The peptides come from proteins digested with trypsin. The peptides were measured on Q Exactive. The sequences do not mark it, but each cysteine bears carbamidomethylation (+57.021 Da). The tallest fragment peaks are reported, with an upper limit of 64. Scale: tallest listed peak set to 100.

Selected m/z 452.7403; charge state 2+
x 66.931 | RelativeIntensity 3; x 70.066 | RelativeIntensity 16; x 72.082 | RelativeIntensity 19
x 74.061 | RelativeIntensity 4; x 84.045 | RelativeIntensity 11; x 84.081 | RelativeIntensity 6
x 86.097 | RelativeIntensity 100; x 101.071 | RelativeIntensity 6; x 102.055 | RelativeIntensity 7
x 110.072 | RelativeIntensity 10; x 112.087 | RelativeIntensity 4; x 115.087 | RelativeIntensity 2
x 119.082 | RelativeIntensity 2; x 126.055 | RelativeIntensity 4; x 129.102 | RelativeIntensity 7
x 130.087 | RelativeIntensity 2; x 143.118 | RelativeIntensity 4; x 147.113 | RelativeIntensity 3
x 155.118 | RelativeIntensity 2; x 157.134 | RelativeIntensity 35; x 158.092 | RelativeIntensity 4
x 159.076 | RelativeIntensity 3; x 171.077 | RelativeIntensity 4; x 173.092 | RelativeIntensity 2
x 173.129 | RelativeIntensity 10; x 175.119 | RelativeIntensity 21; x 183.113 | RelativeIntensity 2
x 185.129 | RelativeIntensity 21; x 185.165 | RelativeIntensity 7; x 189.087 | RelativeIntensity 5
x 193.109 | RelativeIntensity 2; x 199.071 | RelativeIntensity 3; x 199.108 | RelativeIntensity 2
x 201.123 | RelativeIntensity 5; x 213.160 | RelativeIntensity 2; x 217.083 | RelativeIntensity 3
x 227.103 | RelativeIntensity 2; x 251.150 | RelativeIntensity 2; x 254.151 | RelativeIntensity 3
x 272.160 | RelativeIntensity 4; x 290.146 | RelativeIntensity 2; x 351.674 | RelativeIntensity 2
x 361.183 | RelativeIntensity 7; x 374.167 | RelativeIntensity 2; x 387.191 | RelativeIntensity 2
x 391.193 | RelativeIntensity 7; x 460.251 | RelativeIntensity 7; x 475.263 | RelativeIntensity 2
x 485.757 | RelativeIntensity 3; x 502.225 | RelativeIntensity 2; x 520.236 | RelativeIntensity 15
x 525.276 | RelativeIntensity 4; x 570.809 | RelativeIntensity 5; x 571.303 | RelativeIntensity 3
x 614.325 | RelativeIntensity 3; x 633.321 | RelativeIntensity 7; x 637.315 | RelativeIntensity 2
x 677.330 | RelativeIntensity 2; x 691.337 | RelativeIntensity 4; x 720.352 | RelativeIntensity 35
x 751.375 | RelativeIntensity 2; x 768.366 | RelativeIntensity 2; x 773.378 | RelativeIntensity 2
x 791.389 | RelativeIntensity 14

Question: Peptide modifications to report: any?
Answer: None.

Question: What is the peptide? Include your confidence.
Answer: LASLESER
Confidence: 99%
Other possibilities: none found

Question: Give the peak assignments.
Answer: E-18 immonium 84.045; L/I immonium 86.097; E immonium 102.055; R-17 immonium 112.087; a2 157.134; y1-17 158.092; internal-AS 159.076; internal-SL-28 173.129; y1 175.119; internal-SL-18 183.113; b2 185.129; internal-ES-28 189.087; internal-ES-18 199.071; internal-SL 201.123; internal-ES 217.083; b3-18 254.151; b3 272.160; y6-18^2 351.674; y3-17 374.167; y7-18^2 387.191; y3 391.193; y4-18 502.225; y4 520.236; y5 633.321; y6 720.352; y7-18 773.378; y7 791.389